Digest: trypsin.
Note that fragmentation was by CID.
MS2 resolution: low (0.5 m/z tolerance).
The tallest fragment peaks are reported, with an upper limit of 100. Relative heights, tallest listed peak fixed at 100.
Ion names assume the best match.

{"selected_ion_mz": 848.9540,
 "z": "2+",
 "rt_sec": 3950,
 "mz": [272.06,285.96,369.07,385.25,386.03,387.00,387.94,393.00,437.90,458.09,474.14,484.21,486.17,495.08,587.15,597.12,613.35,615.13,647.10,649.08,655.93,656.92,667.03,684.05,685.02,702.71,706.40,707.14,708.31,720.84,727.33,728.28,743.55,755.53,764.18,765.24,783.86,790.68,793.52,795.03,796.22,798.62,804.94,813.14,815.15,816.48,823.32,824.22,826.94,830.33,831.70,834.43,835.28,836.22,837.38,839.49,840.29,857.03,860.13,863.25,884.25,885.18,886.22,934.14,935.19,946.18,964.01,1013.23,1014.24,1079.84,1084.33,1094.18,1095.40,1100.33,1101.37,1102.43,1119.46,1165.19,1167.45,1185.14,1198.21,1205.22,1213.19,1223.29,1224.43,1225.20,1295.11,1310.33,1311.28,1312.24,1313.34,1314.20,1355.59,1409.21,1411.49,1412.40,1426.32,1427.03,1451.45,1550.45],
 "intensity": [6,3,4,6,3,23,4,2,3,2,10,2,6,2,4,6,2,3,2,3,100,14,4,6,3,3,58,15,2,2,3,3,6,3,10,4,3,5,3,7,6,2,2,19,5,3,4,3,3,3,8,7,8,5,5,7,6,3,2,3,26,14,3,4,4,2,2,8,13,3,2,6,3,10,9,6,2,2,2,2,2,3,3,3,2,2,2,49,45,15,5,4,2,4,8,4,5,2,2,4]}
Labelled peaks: 285.96 = b3; 369.07 = b4-H2O; 387.00 = b4; 387.94 = b4 isotope; 474.14 = y4; 587.15 = y5; 597.12 = b6; 655.93 = y12²⁺; 684.05 = b7; 685.02 = b7 isotope; 706.40 = y13²⁺; 813.14 = b8; 884.25 = y8; 885.18 = y8 isotope; 1013.23 = y9; 1100.33 = y10; 1310.33 = y12; 1311.28 = y12 isotope; 1411.49 = y13; 1412.40 = y13 isotope; 1451.45 = b14
Best candidate: DAVTPLSEPEAIDLVK
Match confidence: near certain
PTMs: none | Formula: C75H125N17O27 | Calculated monoisotopic mass: 1695.8931 Da | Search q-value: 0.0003 | Measured neutral mass: 1695.893 Da